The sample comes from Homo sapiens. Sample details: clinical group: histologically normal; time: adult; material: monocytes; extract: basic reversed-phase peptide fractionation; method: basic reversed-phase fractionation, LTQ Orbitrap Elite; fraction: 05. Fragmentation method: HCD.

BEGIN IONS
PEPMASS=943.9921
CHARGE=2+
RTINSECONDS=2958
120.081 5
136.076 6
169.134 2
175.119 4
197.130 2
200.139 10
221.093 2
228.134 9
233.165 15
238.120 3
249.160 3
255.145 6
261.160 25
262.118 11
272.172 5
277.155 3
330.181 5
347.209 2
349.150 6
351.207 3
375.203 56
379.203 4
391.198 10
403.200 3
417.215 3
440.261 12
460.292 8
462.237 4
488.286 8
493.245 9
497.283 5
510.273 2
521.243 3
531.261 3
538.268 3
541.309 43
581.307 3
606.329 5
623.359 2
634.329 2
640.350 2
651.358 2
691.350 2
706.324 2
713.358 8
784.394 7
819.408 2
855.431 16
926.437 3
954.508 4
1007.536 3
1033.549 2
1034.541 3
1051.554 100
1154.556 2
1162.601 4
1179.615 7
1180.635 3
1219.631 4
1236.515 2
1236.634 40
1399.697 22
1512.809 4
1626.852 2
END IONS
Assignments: y1 +R at 175.119, y2 +P at 272.172, y4 +PA at 440.261, y5 +T at 541.309, y7 +GD at 713.358, y8 +A at 784.394, y9 +A at 855.431, y10 +V at 954.508, y11 +P at 1051.554, y12 +Q at 1179.615, y13 +G at 1236.634, y14 +Y at 1399.697, b2 +LF at 261.160, b3 +N at 375.203, b4 +L at 488.286, y2-NH3 at 255.145, y11-H2O at 1033.549, y12-H2O^2+ at 581.307, b5-NH3 at 634.329, b6-NH3 at 691.350, b7-NH3 at 819.408, a2 at 233.165, a3 at 347.209, a4 at 460.292, internal PV-CO at 169.134, internal PV at 197.130, internal NL-CO at 200.139, internal YG at 221.093, internal NL at 228.134, internal LY-CO at 249.160, internal FN at 262.118, internal LY at 277.155, internal YGQ at 349.150, internal NLY at 391.198, internal LYGQ at 462.237, internal FNLY at 538.268, immonium F at 120.081, immonium Y at 136.076
Candidate peptides:
1) LFNLYGQPVAAGDTPAPR (99%)
Calculated mass: 1885.9686 Da | Precursor mass error: +0.5 ppm | Share of listed intensity explained: 85% | Source protein: RRP12-like protein (RRP12, Q5JTH9) | Taxon: Homo sapiens